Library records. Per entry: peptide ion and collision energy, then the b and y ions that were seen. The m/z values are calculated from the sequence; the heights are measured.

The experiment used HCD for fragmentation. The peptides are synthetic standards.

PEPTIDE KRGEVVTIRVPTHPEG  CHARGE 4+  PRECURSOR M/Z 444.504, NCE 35
205.082 (70) [y2+]
236.137 (20) [b4++]
285.203 (10) [b2+]
285.672 (50) [b5++]
302.135 (1000) [y3+]
335.206 (20) [b6++]
347.217 (30) [b9+++]
380.240 (20) [b10+++]
439.194 (20) [y4+]
446.273 (20) [b12+++]
471.267 (120) [b4+]
491.960 (30) [b13+++]
503.277 (100) [y9++]
520.322 (70) [b9++]
549.637 (10) [y15+++]
553.801 (450) [y10++]
569.856 (60) [b10++]
570.336 (140) [b5+]
603.336 (160) [y11++]
637.294 (40) [y6+]
652.870 (20) [y12++]
668.907 (470) [b12++]
669.404 (350) [b6+]
737.436 (20) [b13++]

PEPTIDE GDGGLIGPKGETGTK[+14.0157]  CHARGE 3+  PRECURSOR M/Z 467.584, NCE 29
161.128 (20) [y1+]
173.056 (170) [b2+]
230.077 (30) [b3+]
319.198 (10) [y3+]
367.706 (30) [y7++]
400.183 (10) [b5+]
416.232 (130) [y8++]
420.245 (60) [y4+]
444.743 (580) [y9++]
501.285 (490) [y10++]
549.288 (10) [y5+]
557.827 (120) [y11++]
586.338 (190) [y12++]
606.309 (140) [y6+]
614.848 (1000) [y13++]
672.362 (20) [y14++]
734.404 (30) [y7+]
831.457 (70) [y8+]
888.479 (140) [y9+]
1001.563 (20) [y10+]

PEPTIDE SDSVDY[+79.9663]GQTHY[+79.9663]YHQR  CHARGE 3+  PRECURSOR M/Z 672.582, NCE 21
203.066 (200) [b2+]
290.098 (130) [b3+]
389.167 (50) [b4+]
504.194 (20) [b5+]
542.722 (10) [y7++]
635.262 (100) [y9++]
756.776 (150) [y10++]
814.290 (1000) [y11++]
863.824 (250) [y12++]
907.340 (590) [y13++]
964.854 (40) [y14++]

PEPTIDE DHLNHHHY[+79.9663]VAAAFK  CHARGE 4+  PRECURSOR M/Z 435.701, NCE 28
147.113 (450) [y1+]
183.113 (10) [y3++]
218.631 (30) [y4++]
253.093 (370) [b2+]
254.150 (20) [y5++]
294.181 (500) [y2+]
365.218 (430) [y3+]
366.177 (120) [b3+]
377.673 (30) [b6++]
378.814 (250) [b8+++]
411.836 (140) [b9+++]
420.861 (30) [y10+++]
435.516 (80) [b10+++]
436.255 (710) [y4+]
446.202 (580) [b7++]
480.220 (100) [b4+]
493.728 (110) [y8++]
496.570 (90) [y12+++]
507.293 (570) [y5+]
562.258 (160) [y9++]
567.717 (1000) [b8++]
606.361 (90) [y6+]
617.251 (450) [b9++]
630.787 (80) [y10++]
652.770 (480) [b10++]
688.288 (230) [b11++]
723.807 (20) [b12++]
754.338 (130) [b6+]
849.391 (50) [y7+]
891.397 (20) [b7+]
986.450 (20) [y8+]

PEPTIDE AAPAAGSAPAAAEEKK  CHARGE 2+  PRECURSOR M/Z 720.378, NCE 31
143.081 (20) [b2+]
147.113 (40) [y1+]
240.134 (250) [b3+]
275.208 (50) [y2+]
311.171 (140) [b4+]
382.208 (90) [b5+]
404.250 (30) [y3+]
422.232 (10) [y8++]
439.230 (30) [b6+]
526.262 (40) [b7+]
533.293 (30) [y4+]
565.296 (70) [y12++]
597.299 (30) [b8+]
600.815 (40) [y13++]
604.330 (30) [y5+]
649.341 (1000) [y14++]
675.367 (30) [y6+]
684.859 (60) [y15++]
694.352 (10) [b9+]
746.404 (10) [y7+]
843.457 (390) [y8+]
914.494 (120) [y9+]
1001.526 (90) [y10+]
1058.548 (300) [y11+]
1129.585 (200) [y12+]
1200.622 (80) [y13+]
1297.675 (30) [y14+]

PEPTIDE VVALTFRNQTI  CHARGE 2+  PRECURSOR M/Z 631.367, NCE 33
132.102 (100) [y1+]
199.144 (560) [b2+]
233.150 (70) [y2+]
270.181 (370) [b3+]
383.265 (20) [b4+]
565.819 (30) [b10++]
631.352 (500) [y5+]
778.421 (240) [y6+]
879.468 (580) [y7+]
901.525 (30) [b8+]
992.552 (310) [y8+]
1029.584 (30) [b9+]
1063.589 (1000) [y9+]
1130.632 (20) [b10+]
1162.658 (40) [y10+]

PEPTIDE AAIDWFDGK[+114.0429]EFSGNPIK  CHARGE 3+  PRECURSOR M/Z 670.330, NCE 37
143.081 (490) [b2+]
147.113 (450) [y1+]
256.166 (100) [b3+]
260.197 (140) [y2+]
357.250 (1000) [y3+]
371.193 (130) [b4+]
471.293 (140) [y4+]
528.314 (400) [y5+]
567.301 (80) [y9++]
595.812 (60) [y10++]
615.346 (780) [y6+]
653.325 (40) [y11++]
704.340 (50) [b6+]
726.859 (50) [y12++]
762.414 (860) [y7+]
891.457 (840) [y8+]
1133.595 (110) [y9+]
1190.616 (370) [y10+]
1305.643 (410) [y11+]
1452.712 (140) [y12+]

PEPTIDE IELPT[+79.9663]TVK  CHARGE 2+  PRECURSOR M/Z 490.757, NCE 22
147.113 (10) [y1+]
243.134 (1000) [b2+]
313.151 (10) [y5++]
347.229 (10) [y3+]
356.218 (180) [b3+]
369.694 (80) [y6++]
528.243 (20) [y4+]
625.296 (420) [y5+]
738.380 (790) [y6+]
867.422 (180) [y7+]

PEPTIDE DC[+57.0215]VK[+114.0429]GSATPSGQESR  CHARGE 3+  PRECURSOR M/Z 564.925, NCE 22
262.151 (20) [y2+]
276.065 (140) [b2+]
375.133 (60) [b3+]
380.683 (1000) [y7++]
391.194 (20) [y3+]
416.685 (30) [b7++]
431.207 (120) [y8++]
467.208 (210) [b8++]
515.735 (10) [b9++]
519.252 (20) [y4+]
538.752 (40) [y11++]
559.251 (410) [b10++]
576.274 (80) [y5+]
617.271 (50) [b4+]
659.821 (140) [y12++]
663.306 (110) [y6+]
674.293 (10) [b5+]
709.355 (180) [y13++]
760.358 (700) [y7+]
832.362 (90) [b7+]
861.406 (30) [y8+]
933.409 (240) [b8+]

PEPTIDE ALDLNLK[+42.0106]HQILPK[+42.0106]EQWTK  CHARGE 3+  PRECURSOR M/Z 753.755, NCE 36
147.113 (150) [y1+]
185.128 (430) [b2+]
248.160 (170) [y2+]
300.155 (630) [b3+]
434.240 (160) [y3+]
479.753 (170) [y7++]
562.298 (100) [y4+]
640.366 (30) [b6+]
691.341 (160) [y5+]
725.396 (40) [y11++]
861.446 (50) [y6+]
947.531 (60) [b8+]
958.499 (1000) [y7+]
1071.583 (210) [y8+]
1075.589 (180) [b9+]
1184.667 (40) [y9+]
1188.674 (50) [b10+]
1449.785 (50) [y11+]